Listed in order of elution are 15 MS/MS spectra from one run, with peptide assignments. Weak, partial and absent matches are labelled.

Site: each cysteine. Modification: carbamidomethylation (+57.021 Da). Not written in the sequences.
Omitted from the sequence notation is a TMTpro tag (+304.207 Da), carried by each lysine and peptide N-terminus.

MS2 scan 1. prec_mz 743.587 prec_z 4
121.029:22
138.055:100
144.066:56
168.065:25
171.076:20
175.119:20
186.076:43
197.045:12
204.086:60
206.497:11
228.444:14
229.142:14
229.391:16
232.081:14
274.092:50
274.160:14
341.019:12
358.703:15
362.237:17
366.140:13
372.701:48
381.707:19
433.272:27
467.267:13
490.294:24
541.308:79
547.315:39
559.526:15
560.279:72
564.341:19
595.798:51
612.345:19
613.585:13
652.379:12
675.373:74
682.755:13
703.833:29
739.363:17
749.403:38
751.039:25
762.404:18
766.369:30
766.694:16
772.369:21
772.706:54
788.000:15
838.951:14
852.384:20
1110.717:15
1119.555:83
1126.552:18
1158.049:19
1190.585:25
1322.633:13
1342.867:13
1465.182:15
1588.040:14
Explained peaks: 362.237 -> b1 | 433.272 -> b2 | 490.294 -> b3 | 547.315 -> b4 | 675.373 -> b5 | 762.404 -> b6 | 852.384 -> b15++ | 766.369 -> b21+++
Candidate: GAGGQSM(+15.99)SEAPTGDHAPAPTRMDCYS
Confidence in the match: 0.55
Other possibilities: GAGGQSMSEAP(+15.99)TGDHAPAPTRMDCYS (prob. 0.10)

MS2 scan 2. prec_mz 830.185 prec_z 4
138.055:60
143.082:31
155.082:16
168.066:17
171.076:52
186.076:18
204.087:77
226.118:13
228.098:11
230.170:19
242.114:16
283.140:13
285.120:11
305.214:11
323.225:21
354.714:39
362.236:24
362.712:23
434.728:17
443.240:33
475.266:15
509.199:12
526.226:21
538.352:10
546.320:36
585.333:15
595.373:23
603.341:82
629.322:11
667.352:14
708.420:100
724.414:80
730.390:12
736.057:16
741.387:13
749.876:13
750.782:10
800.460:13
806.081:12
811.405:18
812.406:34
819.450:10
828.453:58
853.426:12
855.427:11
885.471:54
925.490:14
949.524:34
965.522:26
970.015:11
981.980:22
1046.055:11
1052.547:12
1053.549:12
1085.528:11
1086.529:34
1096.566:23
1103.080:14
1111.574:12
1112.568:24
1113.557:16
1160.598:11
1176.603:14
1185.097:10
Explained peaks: 538.352 -> y2 | 595.373 -> y3 | 708.420 -> y4 | 354.714 -> y4++ | 949.524 -> y7 | 475.266 -> y7++ | 970.015 -> y14++ | 736.057 -> y17+++ | 1160.598 -> y19++ | 362.236 -> b1 | 546.320 -> b3 | 603.341 -> b4 | 828.453 -> b6 | 885.471 -> b7 | 1112.568 -> b10 | 1185.097 -> b20++ | 819.450 -> y6-NH3 | 1046.055 -> y16-H2O++ | 585.333 -> b4-H2O | 1111.574 -> b19-H2O++ | 800.460 -> a6 | 228.098 -> internal GP(+15.99)G | 242.114 -> internal PSG | 283.140 -> internal GPQ | 285.120 -> internal GP(+15.99)GG | 305.214 -> intact tag
Candidate: GPSGPQGP(+15.99)GGPP(+15.99)GP(+15.99)KGNSGEP(+15.99)GAP(+15.99)GSK
Confidence in the match: 0.30
Other possibilities: GPSGPQGP(+15.99)GGP(+15.99)P(+15.99)GPKGNSGEP(+15.99)GAP(+15.99)GSK (prob. 0.05)

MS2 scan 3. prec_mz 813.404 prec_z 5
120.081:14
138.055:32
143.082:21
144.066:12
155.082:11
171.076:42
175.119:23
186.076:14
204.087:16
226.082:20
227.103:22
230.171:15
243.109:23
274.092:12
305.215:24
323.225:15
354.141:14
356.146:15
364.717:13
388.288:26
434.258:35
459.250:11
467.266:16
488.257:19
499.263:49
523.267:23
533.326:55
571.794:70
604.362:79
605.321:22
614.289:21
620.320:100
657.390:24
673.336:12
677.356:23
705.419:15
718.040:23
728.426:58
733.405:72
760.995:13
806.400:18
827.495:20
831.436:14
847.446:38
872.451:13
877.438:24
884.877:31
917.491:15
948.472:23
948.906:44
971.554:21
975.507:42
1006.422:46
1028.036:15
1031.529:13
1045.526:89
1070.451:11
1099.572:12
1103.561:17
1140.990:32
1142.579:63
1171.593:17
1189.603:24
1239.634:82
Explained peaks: 175.119 -> y1 | 677.356 -> y6 | 806.400 -> y7 | 877.438 -> y8 | 948.472 -> y9 | 1045.526 -> y10 | 523.267 -> y10++ | 1142.579 -> y11 | 571.794 -> y11++ | 1239.634 -> y12 | 620.320 -> y12++ | 434.258 -> b1 | 533.326 -> b2 | 604.362 -> b3 | 733.405 -> b4 | 847.446 -> b5 | 975.507 -> b6 | 1103.561 -> b7 | 1028.036 -> y17-H2O++ | 143.082 -> internal AA | 227.103 -> internal PE | 243.109 -> internal NQ | 356.146 -> internal PEE | 705.419 -> internal KGSQ | 917.491 -> internal PEEEK | 305.215 -> intact tag
Candidate: EVAENQQNQSSDPEEEKGSQPPPAAESQSSLR as its M+1 isotope
Confidence in the match: 0.90

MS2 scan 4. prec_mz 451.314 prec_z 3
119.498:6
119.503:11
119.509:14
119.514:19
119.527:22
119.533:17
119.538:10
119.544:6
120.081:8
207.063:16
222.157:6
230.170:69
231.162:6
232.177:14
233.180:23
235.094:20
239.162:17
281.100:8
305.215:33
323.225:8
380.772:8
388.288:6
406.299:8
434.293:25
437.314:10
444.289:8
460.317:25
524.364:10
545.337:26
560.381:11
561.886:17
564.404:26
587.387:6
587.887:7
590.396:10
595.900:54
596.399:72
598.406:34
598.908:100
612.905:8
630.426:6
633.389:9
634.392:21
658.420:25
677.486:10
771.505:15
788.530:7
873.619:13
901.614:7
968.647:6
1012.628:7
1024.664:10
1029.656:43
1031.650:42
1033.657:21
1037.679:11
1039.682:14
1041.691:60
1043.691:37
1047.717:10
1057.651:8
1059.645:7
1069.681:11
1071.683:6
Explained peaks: no ion series assigned
Candidate: not identified

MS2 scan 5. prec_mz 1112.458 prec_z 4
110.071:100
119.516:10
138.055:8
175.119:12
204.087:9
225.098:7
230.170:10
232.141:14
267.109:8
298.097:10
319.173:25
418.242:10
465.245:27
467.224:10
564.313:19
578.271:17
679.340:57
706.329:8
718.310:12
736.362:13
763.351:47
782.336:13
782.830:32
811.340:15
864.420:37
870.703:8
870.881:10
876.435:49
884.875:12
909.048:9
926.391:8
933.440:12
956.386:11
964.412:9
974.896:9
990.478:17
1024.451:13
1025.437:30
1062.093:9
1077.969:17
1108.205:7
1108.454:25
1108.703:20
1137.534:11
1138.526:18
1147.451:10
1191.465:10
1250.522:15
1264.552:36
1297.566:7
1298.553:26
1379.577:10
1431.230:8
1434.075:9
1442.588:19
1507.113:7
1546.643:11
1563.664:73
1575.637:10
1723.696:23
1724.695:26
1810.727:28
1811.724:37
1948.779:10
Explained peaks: no ion series assigned
Candidate: no peptide assigned

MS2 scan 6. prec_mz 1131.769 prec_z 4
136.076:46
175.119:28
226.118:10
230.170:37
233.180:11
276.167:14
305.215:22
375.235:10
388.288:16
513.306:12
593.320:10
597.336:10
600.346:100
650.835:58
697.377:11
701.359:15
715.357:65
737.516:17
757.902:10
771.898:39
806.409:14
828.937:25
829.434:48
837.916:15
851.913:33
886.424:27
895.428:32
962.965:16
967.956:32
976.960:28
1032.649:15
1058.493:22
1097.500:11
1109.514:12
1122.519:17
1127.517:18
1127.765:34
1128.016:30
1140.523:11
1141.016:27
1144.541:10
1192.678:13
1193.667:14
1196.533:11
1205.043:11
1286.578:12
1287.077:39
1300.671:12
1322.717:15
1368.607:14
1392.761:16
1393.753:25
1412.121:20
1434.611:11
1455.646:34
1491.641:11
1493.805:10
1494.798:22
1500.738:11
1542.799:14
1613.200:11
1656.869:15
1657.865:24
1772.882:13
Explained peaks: 175.119 -> y1 | 276.167 -> y2 | 375.235 -> y3 | 1193.667 -> y7 | 597.336 -> y7++ | 1322.717 -> y8 | 1393.753 -> y9 | 697.377 -> y9++ | 1494.798 -> y10 | 1657.865 -> y11 | 829.434 -> y11++ | 1772.882 -> y12 | 1097.500 -> y15++ | 1141.016 -> y16++ | 1205.043 -> y17++ | 1286.578 -> y18++ | 1491.641 -> y21++ | 737.516 -> b1 | 513.306 -> b3++ | 593.320 -> b4++ | 1300.671 -> b5 | 650.835 -> b5++ | 715.357 -> b6++ | 1542.799 -> b7 | 771.898 -> b7++ | 851.913 -> b8++ | 895.428 -> b9++ | 976.960 -> b10++ | 1058.493 -> b11++ | 1122.519 -> b12++ | 1196.533 -> y17-NH3++ | 886.424 -> b9-H2O++ | 967.956 -> b10-H2O++ | 1127.517 -> precursor-NH3++++ | 136.076 -> imm. Y | 305.215 -> intact tag | 1127.765 -> precursor-NH3++++ M+1 | 1128.016 -> precursor-NH3++++ M+2
Candidate: KCQCDELCSYYQSCCTDYTAECKPQ(+0.98)VTR
Confidence in the match: 0.45

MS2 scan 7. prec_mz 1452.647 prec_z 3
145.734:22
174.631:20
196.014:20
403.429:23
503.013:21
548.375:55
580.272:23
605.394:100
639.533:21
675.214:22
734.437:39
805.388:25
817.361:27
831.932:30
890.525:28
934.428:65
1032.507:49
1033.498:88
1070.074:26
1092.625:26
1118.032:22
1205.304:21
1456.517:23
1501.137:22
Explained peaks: 548.375 -> y2 | 605.394 -> y3 | 734.437 -> y4 | 890.525 -> y6 | 1092.625 -> y8 | 831.932 -> y13++ | 1118.032 -> y19++ | 580.272 -> b2 | 805.388 -> b5 | 934.428 -> b6 | 1033.498 -> b7
Candidate: N(+0.98)CPGAEVPEGECCPVCPDGSESPTDQETTGVEGPK
Confidence in the match: 0.90

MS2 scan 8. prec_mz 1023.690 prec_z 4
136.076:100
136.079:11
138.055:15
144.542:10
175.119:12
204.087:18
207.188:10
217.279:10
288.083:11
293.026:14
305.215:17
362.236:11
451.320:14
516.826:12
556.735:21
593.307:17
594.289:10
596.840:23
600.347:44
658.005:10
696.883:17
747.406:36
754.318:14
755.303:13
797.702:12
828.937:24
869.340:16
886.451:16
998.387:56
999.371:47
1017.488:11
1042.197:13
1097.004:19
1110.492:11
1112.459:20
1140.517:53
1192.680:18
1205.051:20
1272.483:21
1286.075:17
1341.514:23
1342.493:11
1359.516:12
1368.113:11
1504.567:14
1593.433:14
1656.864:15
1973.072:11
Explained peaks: 175.119 -> y1 | 600.347 -> y5 | 516.826 -> y6++ | 1192.680 -> y7 | 596.840 -> y7++ | 696.883 -> y9++ | 747.406 -> y10++ | 1656.864 -> y11 | 828.937 -> y11++ | 886.451 -> y12++ | 1097.004 -> y15++ | 1140.517 -> y16++ | 1286.075 -> y18++ | 594.289 -> b2 | 754.318 -> b3 | 869.340 -> b4 | 998.387 -> b5 | 1341.514 -> b8-NH3 | 1504.567 -> b9-NH3 | 136.076 -> imm. Y | 305.215 -> intact tag
Candidate: CQ(+0.98)CDELCSYYQSCCTDYTAECKPQVTR
Confidence in the match: 0.99

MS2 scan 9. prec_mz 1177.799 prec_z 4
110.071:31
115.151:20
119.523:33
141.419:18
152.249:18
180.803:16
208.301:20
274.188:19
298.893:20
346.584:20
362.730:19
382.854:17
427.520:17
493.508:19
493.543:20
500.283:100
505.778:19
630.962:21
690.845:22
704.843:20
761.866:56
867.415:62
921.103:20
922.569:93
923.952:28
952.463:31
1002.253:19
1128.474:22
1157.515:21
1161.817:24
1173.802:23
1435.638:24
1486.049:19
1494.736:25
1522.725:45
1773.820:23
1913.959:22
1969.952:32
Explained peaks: 274.188 -> y2 | 500.283 -> y4 | 922.569 -> y8 | 1773.820 -> y15 | 704.843 -> b10++ | 1522.725 -> b11 | 761.866 -> b11++ | 867.415 -> b13++ | 923.952 -> b14++ | 952.463 -> b15++ | 1157.515 -> b27+++ | 1435.638 -> b35+++ | 1494.736 -> a11 | 110.071 -> imm. H
Candidate: VRAEGQSCESNPNLGYPCNHVM(+15.99)LSCCEGEEPLIVPEVR as its M+1 isotope
Confidence in the match: 0.50
Other possibilities: VRAEGQSCESNPNLGYP(+15.99)CNHVMLSCCEGEEPLIVPEVR as its M+1 isotope (prob. 0.30)

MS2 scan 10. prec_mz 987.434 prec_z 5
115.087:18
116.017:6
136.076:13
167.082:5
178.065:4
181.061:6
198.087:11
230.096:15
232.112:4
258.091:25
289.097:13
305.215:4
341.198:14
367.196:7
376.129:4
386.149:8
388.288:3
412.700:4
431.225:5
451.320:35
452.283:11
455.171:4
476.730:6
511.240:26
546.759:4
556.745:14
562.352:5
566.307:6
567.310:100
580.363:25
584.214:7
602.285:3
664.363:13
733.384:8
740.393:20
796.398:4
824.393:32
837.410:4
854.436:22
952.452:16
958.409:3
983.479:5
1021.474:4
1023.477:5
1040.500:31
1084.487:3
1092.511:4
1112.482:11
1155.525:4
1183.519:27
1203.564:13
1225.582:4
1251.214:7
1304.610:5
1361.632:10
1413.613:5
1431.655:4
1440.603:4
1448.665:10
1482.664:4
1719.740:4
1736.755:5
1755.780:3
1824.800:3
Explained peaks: 451.320 -> y1 | 580.363 -> y2 | 740.393 -> y3 | 854.436 -> y4 | 983.479 -> y5 | 1040.500 -> y6 | 1203.564 -> y7 | 602.285 -> y7++ | 1304.610 -> y8 | 1361.632 -> y9 | 1448.665 -> y10 | 1736.755 -> y12 | 452.283 -> b1 | 567.310 -> b2 | 664.363 -> b3 | 824.393 -> b4 | 952.452 -> b5 | 1112.482 -> b6 | 1183.519 -> b7 | 1440.603 -> b9 | 562.352 -> y2-H2O | 837.410 -> y4-NH3 | 1023.477 -> y6-NH3 | 1719.740 -> y12-NH3 | 796.398 -> a4 | 1084.487 -> a6 | 1155.525 -> a7 | 230.096 -> internal PC-CO | 258.091 -> internal PC | 289.097 -> internal CQ | 376.129 -> internal CQS | 386.149 -> internal PCQ | 584.214 -> internal PCPNN(+0.98) | 136.076 -> imm. Y | 305.215 -> intact tag
Candidate: FDPCQCAPCPNN(+0.98)GRPTLSGTECLCVCQSGTYGENCEK
Confidence in the match: 0.45
Other possibilities: FDPCQCAPCPNNGR(+0.98)PTLSGTECLCVCQSGTYGENCEK (prob. 0.35); FDPCQCAPCPN(+0.98)NGRPTLSGTECLCVCQSGTYGENCEK (prob. 0.10); FDPCQCAPCPNNGRPTLSGTECLCVCQSGTYGENCEK as its M+1 isotope (prob. 0.05)

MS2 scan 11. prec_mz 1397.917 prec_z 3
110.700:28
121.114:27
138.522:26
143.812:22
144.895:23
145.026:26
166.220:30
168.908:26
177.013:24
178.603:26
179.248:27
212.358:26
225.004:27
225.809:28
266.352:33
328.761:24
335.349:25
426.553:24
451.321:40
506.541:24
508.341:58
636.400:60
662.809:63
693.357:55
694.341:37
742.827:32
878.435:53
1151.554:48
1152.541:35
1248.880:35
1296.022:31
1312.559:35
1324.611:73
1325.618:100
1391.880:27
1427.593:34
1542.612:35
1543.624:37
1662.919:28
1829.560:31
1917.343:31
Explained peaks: 451.321 -> y1 | 508.341 -> y2 | 636.400 -> y3 | 1324.611 -> y9 | 662.809 -> y9++ | 742.827 -> y10++ | 693.357 -> b3 | 878.435 -> b5 | 1151.554 -> b7 | 1325.618 -> y9 M+1
Candidate: CIDGQCICDDGFTGEDCSQLACPSDCNDQGK as its M+1 isotope
Confidence in the match: 0.15
Other possibilities: CIDGQ(+0.98)CICDDGFTGEDCSQLACPSDCNDQGK (prob. 0.10)

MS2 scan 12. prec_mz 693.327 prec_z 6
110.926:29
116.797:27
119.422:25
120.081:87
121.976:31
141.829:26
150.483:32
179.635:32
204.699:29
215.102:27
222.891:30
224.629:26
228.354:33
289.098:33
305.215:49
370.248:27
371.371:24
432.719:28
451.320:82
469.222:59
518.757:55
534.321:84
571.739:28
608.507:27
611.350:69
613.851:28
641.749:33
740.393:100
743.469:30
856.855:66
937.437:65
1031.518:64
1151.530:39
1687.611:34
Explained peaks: 451.320 -> y1 | 611.350 -> y2 | 740.393 -> y3 | 1031.518 -> y6 | 534.321 -> b3 | 937.437 -> b6 | 1151.530 -> b8 | 215.102 -> internal DV | 289.098 -> internal CQ | 120.081 -> imm. F | 305.215 -> intact tag
Candidate: TGACQDVDECQAIPGLCQGGNCINTVGSFECK as its M+1 isotope
Confidence in the match: 0.50

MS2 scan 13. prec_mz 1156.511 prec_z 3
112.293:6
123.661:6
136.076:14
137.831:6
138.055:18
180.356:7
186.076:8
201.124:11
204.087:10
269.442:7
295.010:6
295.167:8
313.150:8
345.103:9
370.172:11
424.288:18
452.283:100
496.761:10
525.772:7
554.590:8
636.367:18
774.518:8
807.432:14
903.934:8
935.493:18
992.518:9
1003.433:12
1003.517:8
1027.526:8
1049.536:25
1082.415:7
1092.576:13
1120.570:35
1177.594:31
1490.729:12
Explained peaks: 295.167 -> y2 | 452.283 -> b1 | 636.367 -> b3 | 807.432 -> b5 | 935.493 -> b6 | 992.518 -> b7 | 1049.536 -> b8 | 1120.570 -> b9 | 1177.594 -> b10 | 424.288 -> a1 | 1092.576 -> a9 | 313.150 -> internal PSQ | 345.103 -> internal DND | 370.172 -> internal GPSQ | 136.076 -> imm. Y
Candidate: FPSGNQGGAGPSQGSGGGTGGSVYTEDNDDDLY
Confidence in the match: 0.90

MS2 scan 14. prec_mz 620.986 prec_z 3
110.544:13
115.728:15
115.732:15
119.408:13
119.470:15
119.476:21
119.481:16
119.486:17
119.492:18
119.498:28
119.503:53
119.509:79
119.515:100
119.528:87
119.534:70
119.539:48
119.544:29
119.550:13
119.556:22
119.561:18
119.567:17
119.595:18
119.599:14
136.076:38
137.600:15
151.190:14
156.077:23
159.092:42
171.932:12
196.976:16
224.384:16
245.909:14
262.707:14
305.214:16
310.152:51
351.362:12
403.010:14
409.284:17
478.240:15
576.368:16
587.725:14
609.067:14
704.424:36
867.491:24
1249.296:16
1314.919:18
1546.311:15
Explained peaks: 156.077 -> y1 | 310.152 -> y3 | 478.240 -> y5 | 576.368 -> b3 | 704.424 -> b4 | 867.491 -> b5 | 136.076 -> imm. Y | 159.092 -> imm. W | 305.214 -> intact tag
Candidate: SIAQYWLGCPAPGH
Confidence in the match: 0.75

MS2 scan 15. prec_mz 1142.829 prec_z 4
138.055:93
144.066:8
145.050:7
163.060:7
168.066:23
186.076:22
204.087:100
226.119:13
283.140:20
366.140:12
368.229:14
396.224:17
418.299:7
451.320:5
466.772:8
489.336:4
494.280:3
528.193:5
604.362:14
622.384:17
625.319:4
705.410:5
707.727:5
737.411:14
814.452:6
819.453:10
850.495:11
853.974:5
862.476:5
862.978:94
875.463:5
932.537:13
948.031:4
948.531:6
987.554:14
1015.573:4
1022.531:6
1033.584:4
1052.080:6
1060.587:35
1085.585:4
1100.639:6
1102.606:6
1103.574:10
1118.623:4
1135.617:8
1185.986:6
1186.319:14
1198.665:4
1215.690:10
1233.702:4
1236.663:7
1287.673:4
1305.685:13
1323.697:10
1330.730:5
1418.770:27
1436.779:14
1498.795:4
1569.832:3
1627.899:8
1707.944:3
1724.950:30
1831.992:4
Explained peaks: 451.320 -> y1 | 1198.665 -> y18++ | 604.362 -> b3
Candidate: GEIM(+15.99)NEWFHFTCLVSFSSFIYFASLNVARERGK as its M+1 isotope
Confidence in the match: 0.10
Other possibilities: GPPGVAGIPGVP(+15.99)GPPGPP(+15.99)GLPGFCEPASCTMQAGQRAFNK (prob. 0.05); GPP(+15.99)GVAGIPGVPGPPGPP(+15.99)GLPGFCEPASCTMQAGQRAFNK (prob. 0.05); GPPGVAGIP(+15.99)GVPGPPGPP(+15.99)GLPGFCEPASCTMQAGQRAFNK (prob. 0.05)

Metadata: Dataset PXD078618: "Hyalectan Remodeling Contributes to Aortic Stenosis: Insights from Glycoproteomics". The sample was sourced from Homo sapiens. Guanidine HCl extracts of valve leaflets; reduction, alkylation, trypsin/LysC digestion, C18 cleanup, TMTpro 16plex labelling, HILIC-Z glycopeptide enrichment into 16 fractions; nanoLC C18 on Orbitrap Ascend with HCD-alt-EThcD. Recorded for this sample: material: aortic valve leaflet; extract: guanidine HCl extract, glycopeptide enriched (HILIC-Z); multiplexed groups: control valve, noncalcified and calcified regions of diseased valve, pooled reference. For digestion, trypsin was used. Precursors were fragmented using HCD; instrument: Orbitrap Ascend.